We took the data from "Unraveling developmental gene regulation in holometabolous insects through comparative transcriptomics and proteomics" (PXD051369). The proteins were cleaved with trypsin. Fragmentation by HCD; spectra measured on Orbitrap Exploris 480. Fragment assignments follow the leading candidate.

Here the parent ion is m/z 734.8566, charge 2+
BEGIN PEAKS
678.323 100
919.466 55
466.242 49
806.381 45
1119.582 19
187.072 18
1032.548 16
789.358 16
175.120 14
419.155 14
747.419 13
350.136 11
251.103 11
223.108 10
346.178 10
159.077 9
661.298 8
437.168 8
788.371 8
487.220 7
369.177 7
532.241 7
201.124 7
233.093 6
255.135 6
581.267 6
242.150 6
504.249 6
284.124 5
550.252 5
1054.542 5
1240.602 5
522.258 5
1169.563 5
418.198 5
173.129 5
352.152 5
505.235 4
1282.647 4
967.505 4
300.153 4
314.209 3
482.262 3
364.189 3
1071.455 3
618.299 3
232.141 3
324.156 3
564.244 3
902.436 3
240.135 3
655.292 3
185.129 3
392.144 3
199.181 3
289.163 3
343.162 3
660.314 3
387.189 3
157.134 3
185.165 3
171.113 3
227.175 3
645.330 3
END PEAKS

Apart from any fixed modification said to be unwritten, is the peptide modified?
None to report.

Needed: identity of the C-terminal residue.
Arginine [R].

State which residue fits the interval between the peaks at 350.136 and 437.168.
The separation is 87.032, consistent with serine (S) at residue mass 87.032.

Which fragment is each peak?
mz,ion
678.323,y6
919.466,y8
466.242,y4
806.381,y7
1119.582,y10
187.072,b2
1032.548,y9
789.358,y7-NH3
175.120,y1
419.155,b4-H2O
350.136,b3
251.103,int(YS)
223.108,int(YS-CO)
346.178,int(YSL-H2O)
159.077,a2
661.298,y6-NH3
437.168,b4
788.371,y7-H2O
532.241,b5-H2O
201.124,int(SL)
233.093,int(YS-H2O)
581.267,y5
242.150,int(LQ)
550.252,b5
522.258,a5
173.129,int(SL-CO)
1282.647,y11
314.209,int(SLL)
364.189,int(YSL)
564.244,y5-NH3
902.436,y8-NH3
199.181,int(LL-CO)
660.314,y6-H2O
227.175,int(LL)
645.330,b6-H2O

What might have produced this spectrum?
- GEYSLLQPDGSFR (almost certain)

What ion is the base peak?
What appears at m/z 678.323 is y6, namely the last 6 residues (PDGSFR), charge 1+.

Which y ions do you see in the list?
y1, y4, y5, y6, y7, y8, y9, y10 and y11.